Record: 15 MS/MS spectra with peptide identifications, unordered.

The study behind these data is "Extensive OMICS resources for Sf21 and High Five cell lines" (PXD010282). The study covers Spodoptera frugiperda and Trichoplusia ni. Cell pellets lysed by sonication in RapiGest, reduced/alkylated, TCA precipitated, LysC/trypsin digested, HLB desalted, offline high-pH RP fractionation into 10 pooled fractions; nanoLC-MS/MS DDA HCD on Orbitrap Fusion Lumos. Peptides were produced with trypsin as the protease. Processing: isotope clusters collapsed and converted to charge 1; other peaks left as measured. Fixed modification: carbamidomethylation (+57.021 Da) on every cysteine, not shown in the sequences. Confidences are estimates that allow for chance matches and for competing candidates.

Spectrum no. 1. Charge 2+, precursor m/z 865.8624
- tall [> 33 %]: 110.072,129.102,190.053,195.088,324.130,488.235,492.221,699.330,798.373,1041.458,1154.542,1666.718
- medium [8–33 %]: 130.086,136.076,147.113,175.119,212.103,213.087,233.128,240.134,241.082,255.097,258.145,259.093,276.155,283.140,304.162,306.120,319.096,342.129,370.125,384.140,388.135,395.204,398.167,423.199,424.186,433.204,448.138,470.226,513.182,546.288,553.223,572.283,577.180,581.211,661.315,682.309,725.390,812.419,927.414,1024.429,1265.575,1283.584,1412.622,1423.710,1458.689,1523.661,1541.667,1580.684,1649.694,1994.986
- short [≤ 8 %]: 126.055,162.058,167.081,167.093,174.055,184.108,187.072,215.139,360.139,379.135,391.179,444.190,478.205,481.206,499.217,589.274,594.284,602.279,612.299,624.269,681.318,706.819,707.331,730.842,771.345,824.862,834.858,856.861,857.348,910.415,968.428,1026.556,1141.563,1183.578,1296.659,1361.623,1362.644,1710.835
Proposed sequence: [Acetyl]-M[Oxidation]EEELNEHDLEER
Assignment confidence: 99%
PTMs: acetylation on the N-terminus and oxidation on M1
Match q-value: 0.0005
Neutral mass: 1729.710 Da
Interpreted peaks: 110.072: immonium H; 190.053: b1; 1041.458: y8; 1154.542: y9; 798.373: y6; 304.162: y2; 1283.584: y10; 175.119: y1; 927.414: y7; 546.288: y4; 388.135: EEE internal; 661.315: y5; 1265.575: y10-H2O; 319.096: b2; 384.140: b3-CH4SO; 1523.661: y12-H2O; 1541.667: y12; 1024.429: y8-NH3; 255.097: b2-CH4SO; 448.138: b3; 513.182: b4-CH4SO; 370.125: EEE-H2O internal; 1412.622: y11; 433.204: y3; 577.180: b4; 771.345: y12 2+; 857.348: p-NH3 2+; 162.058: a1; 391.179: y6-NH3 2+; 706.819: y11 2+; 856.861: p-H2O 2+

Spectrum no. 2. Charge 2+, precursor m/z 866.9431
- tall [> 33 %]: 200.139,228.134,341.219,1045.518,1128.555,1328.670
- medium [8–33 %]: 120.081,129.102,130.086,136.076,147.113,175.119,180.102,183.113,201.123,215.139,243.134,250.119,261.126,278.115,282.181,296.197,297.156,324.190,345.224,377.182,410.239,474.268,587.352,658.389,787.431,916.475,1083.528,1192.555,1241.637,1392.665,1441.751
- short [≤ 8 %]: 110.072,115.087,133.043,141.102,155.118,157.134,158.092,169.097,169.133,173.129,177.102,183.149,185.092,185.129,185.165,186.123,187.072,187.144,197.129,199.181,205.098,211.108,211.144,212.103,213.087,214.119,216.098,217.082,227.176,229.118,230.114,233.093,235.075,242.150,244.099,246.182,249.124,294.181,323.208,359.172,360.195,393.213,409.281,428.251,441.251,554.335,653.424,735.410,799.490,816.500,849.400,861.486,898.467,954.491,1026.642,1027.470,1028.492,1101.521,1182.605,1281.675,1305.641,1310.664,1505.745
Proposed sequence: NLLSLM[Oxidation]EEEALEAVR
Assignment confidence: 99%
PTMs: oxidation on M6
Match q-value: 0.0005
Neutral mass: 1731.872 Da
Interpreted peaks: 200.139: a2; 1328.670: y12-CH4SO; 228.134: b2; 1128.555: y10-CH4SO; 1045.518: y9; 341.219: b3; 175.119: y1; 1241.637: y11-CH4SO; 916.475: y8; 787.431: y7; 345.224: y3; 1392.665: y12; 658.389: y6; 410.239: b4-H2O; 1192.555: y10; 1441.751: y13-CH4SO; 474.268: y4; 201.123: LS internal; 183.113: LS-H2O internal; 587.352: y5; 261.126: LM[Oxidation] internal; 324.190: b3-NH3; 243.134: LE internal; 215.139: LE-CO internal; 1305.641: y11; 323.208: b3-H2O; 157.134: AL-CO internal; 173.129: LS-CO internal; 428.251: b4; 185.129: AL internal; 227.176: LL internal; 158.092: y1-NH3; 1505.745: y13; 199.181: LL-CO internal; 1028.492: y9-NH3; 211.108: b2-NH3; 898.467: y8-H2O

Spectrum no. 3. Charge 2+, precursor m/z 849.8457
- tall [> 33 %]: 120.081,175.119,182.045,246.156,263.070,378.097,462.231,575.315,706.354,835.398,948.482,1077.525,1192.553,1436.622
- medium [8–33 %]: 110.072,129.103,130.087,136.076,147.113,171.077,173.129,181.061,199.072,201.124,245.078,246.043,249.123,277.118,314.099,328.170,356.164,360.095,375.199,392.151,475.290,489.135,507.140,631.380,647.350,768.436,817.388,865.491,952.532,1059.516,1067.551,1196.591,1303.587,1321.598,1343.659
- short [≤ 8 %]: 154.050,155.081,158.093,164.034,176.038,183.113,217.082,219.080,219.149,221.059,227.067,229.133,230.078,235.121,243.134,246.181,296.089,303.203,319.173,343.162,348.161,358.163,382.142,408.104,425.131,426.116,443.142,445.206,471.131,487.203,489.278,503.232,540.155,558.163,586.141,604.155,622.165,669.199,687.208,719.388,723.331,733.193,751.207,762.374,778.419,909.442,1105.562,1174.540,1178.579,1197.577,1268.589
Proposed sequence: DM[Oxidation]DEDELEMLSEAR
Assignment confidence: 99%
PTMs: oxidation on M2
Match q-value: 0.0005
Neutral mass: 1697.677 Da
Interpreted peaks: 835.398: y7; 263.070: b2; 706.354: y6; 948.482: y8; 1192.553: y10; 462.231: y4; 246.156: y2; 1436.622: y12; 1077.525: y9; 378.097: b3; 175.119: y1; 575.315: y5; 199.072: b2-CH4SO; 1321.598: y11; 314.099: b3-CH4SO; 375.199: y3; 245.078: DE internal; 507.140: b4; 1059.516: y9-H2O; 201.124: LS internal; 817.388: y7-H2O; 1303.587: y11-H2O; 173.129: LS-CO internal; 622.165: b5; 604.155: b5-H2O; 243.134: EL internal; 443.142: b4-CH4SO; 158.093: y1-NH3; 1174.540: y10-H2O; 217.082: SE internal; 229.133: y2-NH3; 733.193: b6-H2O; 358.163: DEL internal; 445.206: y4-NH3; 487.203: EDEL internal; 687.208: b6-CH4SO; 751.207: b6; 227.067: DE-H2O internal; 183.113: LS-H2O internal

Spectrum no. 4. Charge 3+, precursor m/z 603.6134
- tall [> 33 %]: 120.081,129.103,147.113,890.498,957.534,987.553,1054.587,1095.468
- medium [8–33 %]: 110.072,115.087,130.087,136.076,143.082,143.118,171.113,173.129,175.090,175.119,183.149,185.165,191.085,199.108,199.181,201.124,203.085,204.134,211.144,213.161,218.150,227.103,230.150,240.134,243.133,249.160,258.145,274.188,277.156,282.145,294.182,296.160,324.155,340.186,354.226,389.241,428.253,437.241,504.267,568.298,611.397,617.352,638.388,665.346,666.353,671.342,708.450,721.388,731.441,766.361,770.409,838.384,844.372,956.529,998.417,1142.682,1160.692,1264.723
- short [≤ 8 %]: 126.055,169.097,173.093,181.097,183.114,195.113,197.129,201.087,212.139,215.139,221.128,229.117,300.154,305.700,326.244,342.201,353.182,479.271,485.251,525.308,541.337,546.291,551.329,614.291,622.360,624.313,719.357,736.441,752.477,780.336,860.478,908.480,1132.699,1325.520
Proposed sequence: LGISLDDPCSHEFYR
Assignment confidence: 90%
PTMs: only the fixed ones
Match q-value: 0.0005
Neutral mass: 1807.818 Da
Interpreted peaks: 1095.468: y8; 120.081: immonium F; 175.119: y1; 136.076: immonium Y; 171.113: b2; 110.072: immonium H; 143.118: a2; 998.417: y7; 838.384: y6; 1325.520: y10; 614.291: y4; 485.251: y3

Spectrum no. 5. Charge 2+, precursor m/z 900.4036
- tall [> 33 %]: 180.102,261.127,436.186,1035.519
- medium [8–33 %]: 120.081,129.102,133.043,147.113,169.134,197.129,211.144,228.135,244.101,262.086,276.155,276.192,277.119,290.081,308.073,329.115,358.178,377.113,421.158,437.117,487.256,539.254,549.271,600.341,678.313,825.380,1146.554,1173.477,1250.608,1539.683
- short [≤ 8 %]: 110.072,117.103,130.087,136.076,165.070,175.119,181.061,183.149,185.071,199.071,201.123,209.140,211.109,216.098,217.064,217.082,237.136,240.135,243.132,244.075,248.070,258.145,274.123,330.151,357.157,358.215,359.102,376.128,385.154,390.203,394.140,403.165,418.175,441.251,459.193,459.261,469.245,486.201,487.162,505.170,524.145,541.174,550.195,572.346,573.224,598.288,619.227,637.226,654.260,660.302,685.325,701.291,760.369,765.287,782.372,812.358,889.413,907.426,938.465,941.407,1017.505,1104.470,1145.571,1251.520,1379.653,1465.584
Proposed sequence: LM[Oxidation]CESQPLFEICEK
Assignment confidence: 99%
PTMs: oxidation on M2
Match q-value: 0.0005
Neutral mass: 1798.793 Da
Interpreted peaks: 1035.519: y8; 436.186: y3; 261.127: b2; 290.081: CE internal; 549.271: y4; 487.256: PLFE internal; 825.380: y6; 678.313: y5; 1250.608: y10; 133.043: immonium C(cam); 197.129: b2-CH4SO; 211.144: PL internal; 421.158: b3; 308.073: M[Oxidation]C internal; 1146.554: y9-NH3; 1539.683: y12; 147.113: y1; 600.341: PLFEI internal; 262.086: CE-CO internal; 377.113: CES internal; 437.117: M[Oxidation]CE internal; 277.119: FE internal; 276.155: y2; 129.102: y1-H2O; 120.081: immonium F; 183.149: PL-CO internal; 357.157: b3-CH4SO; 258.145: y2-H2O; 199.071: ES-H2O internal; 390.203: LFE internal; 660.302: y5-H2O; 130.087: y1-NH3; 938.465: y7; 403.165: EIC internal; 505.170: CESQ internal; 760.369: PLFEIC internal; 550.195: b4; 358.215: PLF internal; 1379.653: y11; 359.102: CES-H2O internal; 274.123: IC internal; 486.201: b4-CH4SO; 701.291: b6-CH4SO; 418.175: y3-H2O; 216.098: SQ internal; 1017.505: y8-H2O; 385.154: EIC-H2O internal; 217.082: ES internal; 637.226: b5; 243.132: EI internal; 619.227: b5-H2O; 765.287: b6; 524.145: M[Oxidation]CES internal; 1145.571: y9-H2O

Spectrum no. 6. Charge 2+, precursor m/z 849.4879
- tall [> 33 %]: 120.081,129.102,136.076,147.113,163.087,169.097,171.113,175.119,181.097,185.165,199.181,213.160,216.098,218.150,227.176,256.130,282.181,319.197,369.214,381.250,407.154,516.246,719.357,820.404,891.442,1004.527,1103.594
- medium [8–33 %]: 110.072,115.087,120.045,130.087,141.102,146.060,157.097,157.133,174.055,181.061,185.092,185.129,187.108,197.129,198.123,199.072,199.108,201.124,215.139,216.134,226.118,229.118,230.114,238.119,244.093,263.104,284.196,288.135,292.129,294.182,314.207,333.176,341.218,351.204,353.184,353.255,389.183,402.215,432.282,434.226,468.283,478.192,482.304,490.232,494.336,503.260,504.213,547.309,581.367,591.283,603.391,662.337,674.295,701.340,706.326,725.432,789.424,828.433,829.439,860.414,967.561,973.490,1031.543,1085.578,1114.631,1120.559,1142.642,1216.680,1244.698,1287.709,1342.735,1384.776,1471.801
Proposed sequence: IISPAIVLATGDLTDAK
Assignment confidence: 99%
PTMs: none
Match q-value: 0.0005
Neutral mass: 1696.961 Da
Interpreted peaks: 256.130: SPA internal; 199.181: a2; 282.181: PAI internal; 1004.527: y10; 891.442: y9; 129.102: y1-H2O; 1103.594: y11; 820.404: y8; 227.176: b2; 147.113: y1; 369.214: ISPA internal; 719.357: y7; 218.150: y2; 381.250: PAIV internal; 547.309: y5; 130.087: y1-NH3; 201.124: y2-NH3; 434.226: y4; 333.176: y3; 1384.776: y14; 1216.680: y12; 284.196: AIV internal; 1471.801: y15; 314.207: b3; 701.340: y7-H2O; 230.114: ATG internal; 238.119: SPA-H2O internal; 494.336: PAIVL internal; 1085.578: y11-H2O; 1287.709: y13; 662.337: y6

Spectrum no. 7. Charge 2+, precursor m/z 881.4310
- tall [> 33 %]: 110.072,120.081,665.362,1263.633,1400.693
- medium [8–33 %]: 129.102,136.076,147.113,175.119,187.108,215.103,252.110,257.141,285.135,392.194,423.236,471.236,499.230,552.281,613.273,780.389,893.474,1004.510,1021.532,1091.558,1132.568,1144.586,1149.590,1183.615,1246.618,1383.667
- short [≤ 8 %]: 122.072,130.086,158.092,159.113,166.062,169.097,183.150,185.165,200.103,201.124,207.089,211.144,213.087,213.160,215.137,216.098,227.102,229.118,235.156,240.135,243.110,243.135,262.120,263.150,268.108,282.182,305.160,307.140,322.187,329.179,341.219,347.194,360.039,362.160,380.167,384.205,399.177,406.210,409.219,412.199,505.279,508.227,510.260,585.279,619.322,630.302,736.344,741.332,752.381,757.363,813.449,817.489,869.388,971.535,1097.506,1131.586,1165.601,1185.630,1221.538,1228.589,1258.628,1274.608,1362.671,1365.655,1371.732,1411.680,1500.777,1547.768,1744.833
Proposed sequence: DVFHNQQLDLETFR
Assignment confidence: 99%
PTMs: none
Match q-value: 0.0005
Neutral mass: 1760.847 Da
Interpreted peaks: 110.072: immonium H; 1263.633: y10; 665.362: y5; 1400.693: y11; 120.081: immonium F; 175.119: y1; 1149.590: y9; 285.135: FH internal; 187.108: a2; 1021.532: y8; 1246.618: y10-NH3; 780.389: y6; 893.474: y7; 252.110: HN internal; 257.141: FH-CO internal; 499.230: b4; 423.236: y3; 471.236: a4; 1132.568: y9-NH3; 215.103: b2; 1383.667: y11-NH3; 613.273: b5; 552.281: y4; 1004.510: y8-NH3; 1547.768: y12; 741.332: b6; 399.177: FHN internal; 869.388: b7; 1097.506: b9; 322.187: y2; 305.160: y2-NH3; 158.092: y1-NH3; 380.167: HNQ internal; 384.205: VFH internal; 1131.586: y9-H2O; 243.135: LE internal; 201.124: LD-CO internal; 243.110: NQ internal; 215.137: LE-CO internal; 406.210: y3-NH3; 585.279: a5; 508.227: HNQQ internal; 229.118: LD internal

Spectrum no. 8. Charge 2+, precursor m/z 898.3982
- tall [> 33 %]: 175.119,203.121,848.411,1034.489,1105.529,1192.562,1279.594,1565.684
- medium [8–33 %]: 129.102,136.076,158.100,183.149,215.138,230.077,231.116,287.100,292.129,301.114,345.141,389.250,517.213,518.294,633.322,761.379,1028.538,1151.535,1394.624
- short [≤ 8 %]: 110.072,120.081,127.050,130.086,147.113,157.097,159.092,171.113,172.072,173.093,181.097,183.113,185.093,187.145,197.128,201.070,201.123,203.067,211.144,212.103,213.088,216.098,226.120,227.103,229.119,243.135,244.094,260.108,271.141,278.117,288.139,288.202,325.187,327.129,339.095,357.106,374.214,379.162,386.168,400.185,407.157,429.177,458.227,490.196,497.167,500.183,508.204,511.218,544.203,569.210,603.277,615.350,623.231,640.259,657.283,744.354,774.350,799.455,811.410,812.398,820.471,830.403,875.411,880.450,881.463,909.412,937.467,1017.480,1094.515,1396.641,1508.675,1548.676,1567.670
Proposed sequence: MVGNDSSAWSQDETIR
Assignment confidence: 99%
PTMs: none
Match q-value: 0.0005
Neutral mass: 1794.782 Da
Interpreted peaks: 203.121: a2; 848.411: y7; 1034.489: y8; 1279.594: y11; 1105.529: y9; 1192.562: y10; 175.119: y1; 1565.684: y14; 518.294: y4; 231.116: b2; 389.250: y3; 129.102: VG-CO internal; 633.322: y5; 761.379: y6; 1394.624: y12; 230.077: ND internal; 287.100: GND internal; 215.138: TI internal; 517.213: b5; 386.168: VGND internal; 288.202: y2; 172.072: GN internal; 244.094: QD internal; 159.092: immonium W; 288.139: b3; 197.128: TI-H2O internal; 271.141: VGN internal; 157.097: VG internal; 187.145: TI-CO internal; 744.354: y6-NH3; 500.183: b5-NH3; 1508.675: y13; 216.098: SQ internal; 830.403: y7-H2O; 203.067: DS internal

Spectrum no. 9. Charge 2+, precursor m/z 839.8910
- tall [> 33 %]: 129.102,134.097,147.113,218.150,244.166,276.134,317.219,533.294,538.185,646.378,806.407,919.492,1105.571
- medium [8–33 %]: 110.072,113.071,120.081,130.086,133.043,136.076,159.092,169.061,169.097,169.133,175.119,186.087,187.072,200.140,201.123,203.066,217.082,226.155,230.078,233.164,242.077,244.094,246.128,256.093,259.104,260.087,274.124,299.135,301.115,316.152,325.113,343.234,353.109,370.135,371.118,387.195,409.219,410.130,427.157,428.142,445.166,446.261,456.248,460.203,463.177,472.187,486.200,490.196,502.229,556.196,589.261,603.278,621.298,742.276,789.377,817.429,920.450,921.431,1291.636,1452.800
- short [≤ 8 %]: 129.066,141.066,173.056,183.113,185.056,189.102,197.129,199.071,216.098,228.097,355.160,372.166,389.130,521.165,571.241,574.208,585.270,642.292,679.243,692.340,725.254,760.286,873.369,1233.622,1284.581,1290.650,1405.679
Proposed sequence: EGSDGQWLCISEVAK
Assignment confidence: 99%
PTMs: only the fixed ones
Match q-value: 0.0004
Neutral mass: 1677.767 Da
Interpreted peaks: 806.407: y7; 1105.571: y9; 533.294: y5; 218.150: y2; 919.492: y8; 147.113: y1; 129.102: y1-H2O; 317.219: y3; 646.378: y6; 428.142: b5-H2O; 256.093: b3-H2O; 742.276: b7-H2O; 556.196: b6-H2O; 371.118: b4-H2O; 130.086: y1-NH3; 274.124: LC internal; 446.261: y4; 169.061: b2-H2O; 260.087: GSD internal; 159.092: immonium W; 316.152: SEV internal; 186.087: GQ internal; 490.196: CISE internal; 460.203: WLC internal; 246.128: LC-CO internal; 201.123: y2-NH3; 187.072: b2; 200.140: y2-H2O; 301.115: DGQ internal; 203.066: SD internal; 242.077: GSD-H2O internal; 217.082: SE internal; 133.043: immonium C(cam); 789.377: y7-NH3; 1290.650: y11; 389.130: b4; 574.208: b6; 199.071: SE-H2O internal; 185.056: SD-H2O internal; 873.369: b8; 1405.679: y12; 173.056: DG internal; 760.286: b7; 372.166: GQW internal; 1233.622: y10

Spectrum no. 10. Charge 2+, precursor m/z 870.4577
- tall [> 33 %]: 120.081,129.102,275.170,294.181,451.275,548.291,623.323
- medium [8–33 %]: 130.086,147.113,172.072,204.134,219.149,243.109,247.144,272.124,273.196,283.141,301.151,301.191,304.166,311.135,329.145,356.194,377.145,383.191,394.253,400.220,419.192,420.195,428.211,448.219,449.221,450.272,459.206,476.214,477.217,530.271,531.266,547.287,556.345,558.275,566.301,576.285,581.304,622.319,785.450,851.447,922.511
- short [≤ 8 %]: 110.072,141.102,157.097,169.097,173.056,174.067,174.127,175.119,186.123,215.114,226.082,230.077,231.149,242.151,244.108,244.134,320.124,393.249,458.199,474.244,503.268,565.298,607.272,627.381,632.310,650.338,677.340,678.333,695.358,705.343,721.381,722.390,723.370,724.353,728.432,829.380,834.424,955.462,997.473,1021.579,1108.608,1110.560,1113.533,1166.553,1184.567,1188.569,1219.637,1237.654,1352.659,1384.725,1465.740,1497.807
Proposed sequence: NGALFESVHGTAPAIAGK
Assignment confidence: 99%
PTMs: none
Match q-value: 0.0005
Neutral mass: 1738.901 Da
Interpreted peaks: 275.170: y3; 129.102: y1-H2O; 120.081: immonium F; 147.113: y1; 243.109: b3; 204.134: y2; 922.511: y10; 556.345: y6; 172.072: b2; 130.086: y1-NH3; 785.450: y9; 356.194: b4; 215.114: a3; 1384.725: y14; 186.123: y2-H2O; 1108.608: y12; 1184.567: b12; 1237.654: y13; 1166.553: b12-H2O; 1352.659: b14; 627.381: y7; 226.082: b3-NH3; 1113.533: b11; 110.072: immonium H; 955.462: b9; 242.151: GAL internal; 1497.807: y15; 1021.579: y11; 632.310: b6; 1465.740: b15; 1219.637: y13-H2O; 728.432: y8

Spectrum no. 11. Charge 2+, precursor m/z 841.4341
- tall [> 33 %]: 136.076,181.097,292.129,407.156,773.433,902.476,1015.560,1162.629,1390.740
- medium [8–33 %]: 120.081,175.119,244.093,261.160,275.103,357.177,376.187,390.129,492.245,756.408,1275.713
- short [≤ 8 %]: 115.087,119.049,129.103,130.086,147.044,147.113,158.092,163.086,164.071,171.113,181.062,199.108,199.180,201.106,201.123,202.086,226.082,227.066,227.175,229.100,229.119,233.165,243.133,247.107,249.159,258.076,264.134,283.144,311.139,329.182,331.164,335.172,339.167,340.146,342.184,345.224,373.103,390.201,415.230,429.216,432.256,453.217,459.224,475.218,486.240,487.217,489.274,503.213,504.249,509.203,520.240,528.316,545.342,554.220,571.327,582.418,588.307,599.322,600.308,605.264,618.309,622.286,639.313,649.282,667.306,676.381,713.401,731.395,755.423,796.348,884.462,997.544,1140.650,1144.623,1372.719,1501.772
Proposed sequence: YQDIFLEPMLSGLR
Assignment confidence: 99%
PTMs: none
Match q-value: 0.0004
Neutral mass: 1680.854 Da
Interpreted peaks: 773.433: y7; 136.076: immonium Y; 407.156: b3; 1162.629: y10; 292.129: b2; 1015.560: y9; 1390.740: y12; 902.476: y8; 244.093: QD internal; 1275.713: y11; 275.103: b2-NH3; 175.119: y1; 390.129: b3-NH3; 120.081: immonium F; 376.187: DIF internal; 261.160: IF internal; 357.177: QDI internal; 756.408: y7-NH3; 492.245: a4; 884.462: y8-H2O; 432.256: y4; 233.165: IF-CO internal; 229.119: DI internal; 201.123: LS internal; 520.240: b4; 345.224: y3; 342.184: PML internal; 229.100: PM internal; 545.342: y5; 264.134: a2; 415.230: y4-NH3; 1144.623: y10-H2O; 390.201: FLE internal; 486.240: PMLSG internal; 243.133: LE internal; 676.381: y6; 599.322: PMLSGL internal; 171.113: GL internal; 667.306: b5; 639.313: a5; 997.544: y9-H2O; 429.216: PMLS internal; 755.423: y7-H2O; 528.316: y5-NH3; 1372.719: y12-H2O; 503.213: b4-NH3; 158.092: y1-NH3; 504.249: QDIF internal; 201.106: PM-CO internal; 1501.772: y13-NH3; 489.274: DIFL internal

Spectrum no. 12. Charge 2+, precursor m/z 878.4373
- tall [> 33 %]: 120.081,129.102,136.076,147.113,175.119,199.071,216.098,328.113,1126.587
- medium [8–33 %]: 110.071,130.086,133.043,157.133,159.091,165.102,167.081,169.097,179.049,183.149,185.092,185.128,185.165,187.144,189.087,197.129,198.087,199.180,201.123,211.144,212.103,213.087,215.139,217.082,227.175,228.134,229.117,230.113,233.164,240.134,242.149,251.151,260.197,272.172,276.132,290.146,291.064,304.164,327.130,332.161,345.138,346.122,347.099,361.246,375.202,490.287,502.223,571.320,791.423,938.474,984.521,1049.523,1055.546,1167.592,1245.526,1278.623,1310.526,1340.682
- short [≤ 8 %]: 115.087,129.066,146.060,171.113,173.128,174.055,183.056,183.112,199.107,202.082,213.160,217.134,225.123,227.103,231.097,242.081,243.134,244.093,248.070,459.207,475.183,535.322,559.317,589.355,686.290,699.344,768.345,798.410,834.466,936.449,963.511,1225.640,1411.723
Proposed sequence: ALCADVAASVVYTYPR
Assignment confidence: 99%
PTMs: only the fixed ones
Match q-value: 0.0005
Neutral mass: 1754.860 Da
Interpreted peaks: 175.119: y1; 136.076: immonium Y; 1126.587: y10; 133.043: immonium C(cam); 1055.546: y9; 1340.682: y12; 984.521: y8; 272.172: y2; 185.128: b2; 157.133: a2; 1411.723: y13; 699.344: y5; 1225.640: y11; 798.410: y6

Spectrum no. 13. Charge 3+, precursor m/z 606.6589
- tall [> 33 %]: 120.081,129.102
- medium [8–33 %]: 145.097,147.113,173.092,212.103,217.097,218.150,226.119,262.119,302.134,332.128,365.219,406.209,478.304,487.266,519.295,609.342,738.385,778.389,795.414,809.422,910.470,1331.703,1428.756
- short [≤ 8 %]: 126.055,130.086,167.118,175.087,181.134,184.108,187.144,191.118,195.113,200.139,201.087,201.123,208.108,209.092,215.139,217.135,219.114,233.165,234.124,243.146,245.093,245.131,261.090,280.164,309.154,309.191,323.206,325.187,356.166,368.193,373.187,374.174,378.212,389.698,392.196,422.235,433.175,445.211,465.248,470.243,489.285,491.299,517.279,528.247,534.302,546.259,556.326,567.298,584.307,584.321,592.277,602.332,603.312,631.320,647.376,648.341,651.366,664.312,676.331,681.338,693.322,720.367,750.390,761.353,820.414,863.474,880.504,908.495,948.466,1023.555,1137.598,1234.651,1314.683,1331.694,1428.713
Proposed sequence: FNKPPPNITAEMLFAK
Assignment confidence: 99%
PTMs: none
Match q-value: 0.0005
Neutral mass: 1816.955 Da
Interpreted peaks: 120.081: immonium F; 129.102: y1-H2O; 406.209: PPPN internal; 365.219: y3; 795.414: b7; 910.470: y8; 809.422: y7; 218.150: y2; 1331.703: y12; 738.385: y6; 147.113: y1; 609.342: y5; 478.304: y4; 262.119: b2; 332.128: AEM internal; 302.134: TAE internal; 1428.756: y13; 173.092: TA internal; 145.097: TA-CO internal; 212.103: PN internal; 519.295: PPPNI internal; 487.266: b4; 778.389: b7-NH3; 201.087: AE internal; 309.154: PPN internal; 389.698: b7-NH3 2+; 433.175: TAEM internal; 130.086: y1-NH3; 245.093: b2-NH3; 1234.651: y11; 195.113: PP internal; 261.090: EM internal; 445.211: AEML internal; 470.243: b4-NH3; 200.139: y2-H2O; 374.174: EML internal; 584.321: b5; 243.146: NK internal; 373.187: b3-NH3; 323.206: KPP internal; 1023.555: y9; 245.131: ML internal; 356.166: EML-H2O internal; 880.504: a8; 908.495: b8; 1314.683: y12-NH3; 234.124: a2; 556.326: a5; 217.135: ML-CO internal; 167.118: PP-CO internal; 325.187: PNI internal; 187.144: IT-CO internal; 184.108: PN-CO internal; 567.298: b5-NH3; 219.114: FA internal; 215.139: IT internal; 191.118: FA-CO internal; 201.123: y2-NH3; 1137.598: y10

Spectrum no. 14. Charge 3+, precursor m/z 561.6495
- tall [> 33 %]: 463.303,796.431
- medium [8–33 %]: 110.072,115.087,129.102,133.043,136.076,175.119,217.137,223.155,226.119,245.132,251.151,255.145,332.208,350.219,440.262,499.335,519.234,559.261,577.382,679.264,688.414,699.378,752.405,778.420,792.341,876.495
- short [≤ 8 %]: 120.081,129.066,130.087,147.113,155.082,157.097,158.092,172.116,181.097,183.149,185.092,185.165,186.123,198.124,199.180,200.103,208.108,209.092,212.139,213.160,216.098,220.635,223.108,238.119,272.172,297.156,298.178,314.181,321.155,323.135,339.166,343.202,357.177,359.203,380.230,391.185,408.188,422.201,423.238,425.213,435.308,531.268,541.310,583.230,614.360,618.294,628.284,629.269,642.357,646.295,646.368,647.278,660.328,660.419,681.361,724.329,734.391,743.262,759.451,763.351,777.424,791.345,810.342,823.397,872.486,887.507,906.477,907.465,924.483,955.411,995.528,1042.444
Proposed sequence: HLVIPQAQPGTTPAPR
Assignment confidence: 99%
PTMs: none
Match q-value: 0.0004
Neutral mass: 1681.927 Da
Interpreted peaks: 796.431: y8; 463.303: b4; 350.219: b3; 251.151: b2; 440.262: y4; 688.414: b6; 110.072: immonium H; 226.119: PQ internal; 778.420: y8-H2O; 699.378: y7; 175.119: y1; 332.208: b3-H2O; 255.145: y2-NH3; 223.155: a2; 200.103: QA internal; 435.308: a4; 155.082: PG internal; 297.156: PQA internal; 541.310: y5; 642.357: y6; 272.172: y2; 425.213: PQAQ internal; 906.477: y9-H2O; 907.465: y9-NH3; 759.451: b7; 660.419: a6; 380.230: b7 2+; 185.165: LV-CO internal; 423.238: y4-NH3; 198.124: PQ-CO internal; 213.160: LV internal; 220.635: y4 2+; 995.528: y10; 158.092: y1-NH3; 924.483: y9; 887.507: b8; 357.177: PGTT internal; 681.361: y7-H2O

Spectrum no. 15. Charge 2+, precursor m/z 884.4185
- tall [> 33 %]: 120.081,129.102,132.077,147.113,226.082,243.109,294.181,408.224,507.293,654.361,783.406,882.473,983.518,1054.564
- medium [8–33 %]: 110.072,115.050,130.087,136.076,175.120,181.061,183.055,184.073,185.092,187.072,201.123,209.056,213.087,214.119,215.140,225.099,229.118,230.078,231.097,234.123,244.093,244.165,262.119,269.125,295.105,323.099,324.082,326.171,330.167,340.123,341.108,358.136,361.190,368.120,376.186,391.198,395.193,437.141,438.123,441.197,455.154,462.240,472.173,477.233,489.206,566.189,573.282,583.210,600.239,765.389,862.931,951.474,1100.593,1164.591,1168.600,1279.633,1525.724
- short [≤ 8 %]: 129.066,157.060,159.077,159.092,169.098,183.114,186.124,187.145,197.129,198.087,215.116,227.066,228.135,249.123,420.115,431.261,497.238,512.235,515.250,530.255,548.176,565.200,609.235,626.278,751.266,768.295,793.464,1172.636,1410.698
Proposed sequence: NQDNQNATVEFVNFK
Assignment confidence: 99%
PTMs: none
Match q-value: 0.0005
Neutral mass: 1766.822 Da
Interpreted peaks: 408.224: y3; 226.082: b2-NH3; 243.109: b2; 783.406: y6; 654.361: y5; 983.518: y8; 294.181: y2; 147.113: y1; 507.293: y4; 882.473: y7; 129.102: y1-H2O; 1054.564: y9; 120.081: immonium F; 1168.600: y10; 391.198: y3-NH3; 358.136: b3; 130.087: y1-NH3; 341.108: b3-NH3; 229.118: VE internal; 361.190: FVN internal; 214.119: VN internal; 262.119: NF internal; 234.123: NF-CO internal; 330.167: TVE internal; 765.389: y6-H2O; 1525.724: y13; 455.154: b4-NH3; 600.239: b5; 583.210: b5-NH3; 340.123: b3-H2O; 225.099: b2-H2O; 201.123: TV internal; 230.078: DN internal; 376.186: VEF internal; 477.233: TVEF internal; 1279.633: y11-NH3; 244.093: QD internal; 768.295: b7-NH3; 215.116: a2; 1410.698: y12; 186.124: VN-CO internal; 183.114: TV-H2O internal